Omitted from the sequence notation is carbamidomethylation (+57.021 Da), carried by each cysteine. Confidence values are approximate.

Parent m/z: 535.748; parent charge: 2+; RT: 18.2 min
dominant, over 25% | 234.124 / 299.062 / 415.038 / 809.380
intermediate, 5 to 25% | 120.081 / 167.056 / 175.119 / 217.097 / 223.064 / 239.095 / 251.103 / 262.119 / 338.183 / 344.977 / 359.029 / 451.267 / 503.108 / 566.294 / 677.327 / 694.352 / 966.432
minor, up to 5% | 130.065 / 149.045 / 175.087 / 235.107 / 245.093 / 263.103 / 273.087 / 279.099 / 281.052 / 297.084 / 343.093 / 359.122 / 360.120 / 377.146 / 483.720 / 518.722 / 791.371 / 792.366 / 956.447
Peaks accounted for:
ion	m/z
F immonium	120.081
y1	175.119
a2	234.124
internal-FD-CO	235.107
b2-NH3	245.093
b2	262.119
internal-FD	263.103
y2	338.183
internal-DQD	359.122
b3-NH3	360.120
b3	377.146
y3	451.267
y4	566.294
y5-NH3	677.327
y5	694.352
y6-H2O	791.371
y6	809.380
y7	956.447
Leading candidate: NFDQDLYR
Estimated probability: 99%
PTMs: none; Chemical formula: C47H67N13O16; Monoisotopic mass: 1069.4829 Da; Share of listed intensity explained: 44%; Bonds covered: 7 of 7; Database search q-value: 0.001; Protein match: DNA replication licensing factor mcm4-B (mcm4-b, P30664); Taxon: Xenopus laevis; Order taken from the database: none

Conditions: Origin (species): Xenopus laevis. Experimental condition: material: egg extract replicating chromatin; fraction: band 06. Digestion: trypsin. Instrument used: Orbitrap Fusion Lumos.